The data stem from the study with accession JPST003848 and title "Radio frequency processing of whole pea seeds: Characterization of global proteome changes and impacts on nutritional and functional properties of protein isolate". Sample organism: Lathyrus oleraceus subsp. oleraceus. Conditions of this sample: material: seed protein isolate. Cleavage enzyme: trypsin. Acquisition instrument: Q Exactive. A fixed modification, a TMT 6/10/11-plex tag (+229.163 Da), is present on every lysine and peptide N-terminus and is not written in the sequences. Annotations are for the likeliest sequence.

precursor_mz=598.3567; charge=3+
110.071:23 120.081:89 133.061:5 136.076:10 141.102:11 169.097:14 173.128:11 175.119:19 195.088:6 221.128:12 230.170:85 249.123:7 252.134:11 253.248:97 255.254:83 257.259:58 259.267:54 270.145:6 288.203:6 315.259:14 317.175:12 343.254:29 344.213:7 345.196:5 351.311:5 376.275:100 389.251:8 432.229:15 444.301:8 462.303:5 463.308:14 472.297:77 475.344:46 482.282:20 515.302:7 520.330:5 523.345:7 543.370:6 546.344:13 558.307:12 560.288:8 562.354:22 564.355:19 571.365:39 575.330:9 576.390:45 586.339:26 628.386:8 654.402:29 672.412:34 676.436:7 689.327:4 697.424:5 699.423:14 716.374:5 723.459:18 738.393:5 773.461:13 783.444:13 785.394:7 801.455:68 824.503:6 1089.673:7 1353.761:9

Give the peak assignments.
| m/z | ion |
|---|---|
| 120.081 | imm F |
| 141.102 | internal-PA-CO |
| 169.097 | internal-PA |
| 221.128 | internal-TF-CO |
| 230.170 | whole tag |
| 249.123 | internal-TF |
| 252.134 | internal-PAT-H2O |
| 270.145 | internal-PAT |
| 315.259 | a1 |
| 343.254 | b1 |
| 376.275 | y1 |
| 444.301 | a2 |
| 472.297 | b2 |
| 475.344 | y2 |
| 543.370 | a3 |
| 571.365 | b3 |
| 576.390 | y3 |
| 654.402 | b4-H2O |
| 672.412 | b4 |
| 723.459 | y4 |
| 773.461 | a5 |
| 783.444 | b5-H2O |
| 801.455 | b5 |
| 824.503 | y5 |

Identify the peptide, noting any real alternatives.
IEVTEPATFTVK
Reliability: 99%

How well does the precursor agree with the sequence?
+5.3 ppm, based on a calculated m/z of 598.3535.

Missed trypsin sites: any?
The peptide contains none.